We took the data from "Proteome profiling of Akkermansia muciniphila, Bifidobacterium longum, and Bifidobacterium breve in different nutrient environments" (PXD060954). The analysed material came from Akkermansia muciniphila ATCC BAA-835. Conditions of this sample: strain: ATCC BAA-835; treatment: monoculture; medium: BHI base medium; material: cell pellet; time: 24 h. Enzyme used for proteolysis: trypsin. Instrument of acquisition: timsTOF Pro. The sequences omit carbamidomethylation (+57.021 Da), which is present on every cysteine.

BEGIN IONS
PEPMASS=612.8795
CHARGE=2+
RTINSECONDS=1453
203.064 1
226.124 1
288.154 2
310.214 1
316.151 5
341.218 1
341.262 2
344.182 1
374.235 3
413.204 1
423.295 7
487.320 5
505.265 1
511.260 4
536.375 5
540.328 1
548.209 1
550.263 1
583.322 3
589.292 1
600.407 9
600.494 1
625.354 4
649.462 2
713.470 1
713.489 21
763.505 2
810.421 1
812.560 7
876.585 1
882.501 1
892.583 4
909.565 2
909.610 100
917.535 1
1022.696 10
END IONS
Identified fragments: [(203.064, "b2"), (288.154, "a3"), (310.214, "internal IPV"), (316.151, "b3"), (341.218, "internal LLN"), (374.235, "y3"), (413.204, "b4"), (423.295, "internal IPVI"), (487.320, "y4"), (536.375, "internal PVILL"), (600.407, "y5"), (625.354, "b6"), (649.462, "internal PVILLL"), (713.489, "y6"), (812.560, "y7"), (892.583, "y8-NH3"), (909.610, "y8"), (1022.696, "y9")]
Match: SDIPVILLLNK (prob. 99%)
Theoretical neutral mass: 1223.7489 Da
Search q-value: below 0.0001
Observed mass: 1223.744 Da